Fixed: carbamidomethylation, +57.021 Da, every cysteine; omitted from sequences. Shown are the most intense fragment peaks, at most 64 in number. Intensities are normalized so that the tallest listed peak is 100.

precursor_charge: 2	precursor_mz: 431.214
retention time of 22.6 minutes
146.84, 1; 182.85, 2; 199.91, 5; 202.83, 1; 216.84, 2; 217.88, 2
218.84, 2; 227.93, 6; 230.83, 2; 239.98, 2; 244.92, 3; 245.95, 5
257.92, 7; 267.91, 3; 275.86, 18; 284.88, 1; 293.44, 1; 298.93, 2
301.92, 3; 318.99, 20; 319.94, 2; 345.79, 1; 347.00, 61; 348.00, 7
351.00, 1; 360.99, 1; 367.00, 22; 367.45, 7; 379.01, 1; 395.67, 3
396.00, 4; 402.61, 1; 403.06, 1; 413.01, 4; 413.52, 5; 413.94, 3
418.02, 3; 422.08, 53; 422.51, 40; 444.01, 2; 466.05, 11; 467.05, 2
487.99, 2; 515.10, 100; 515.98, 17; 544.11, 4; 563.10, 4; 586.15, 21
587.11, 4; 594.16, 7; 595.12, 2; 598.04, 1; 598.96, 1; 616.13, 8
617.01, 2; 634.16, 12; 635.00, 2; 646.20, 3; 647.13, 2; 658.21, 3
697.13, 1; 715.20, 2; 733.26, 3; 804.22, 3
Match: AGFAPGDAR
ID confidence: secure, 99%
Modified residues: none; Elemental formula: C37H56N12O12; Monoisotopic mass: 860.4141 Da; Explained intensity: 66%; Bond coverage: 6 of 8
Interpreted peaks: 515.10 is y5; 347.00 is b4; 422.08 is p-H2O 2+; 367.00 is y7 2+; 586.15 is y6; 318.99 is a4; 275.86 is b3; 515.98 is y5 iso1; 616.13 is b7; 227.93 is y2-H2O; 245.95 is y2; 587.11 is y6 iso1; 395.67 is y8 2+; 733.26 is y7; 418.02 is y4; 444.01 is b5; 715.20 is y7-H2O; 617.01 is b7 iso1

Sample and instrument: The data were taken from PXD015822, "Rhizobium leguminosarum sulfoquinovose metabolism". Species sampled: Rhizobium cf. leguminosarum. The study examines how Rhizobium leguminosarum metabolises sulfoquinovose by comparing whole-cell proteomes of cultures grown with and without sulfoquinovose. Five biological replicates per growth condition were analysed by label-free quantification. Experimental condition: material: whole cell lysate; treatment: sulfoquinovose. The protein sample was treated with trypsin for digestion. Fragment spectra were generated by CID and measured on LTQ Orbitrap Elite. Low-resolution MS/MS; allow 0.5 m/z on fragment masses.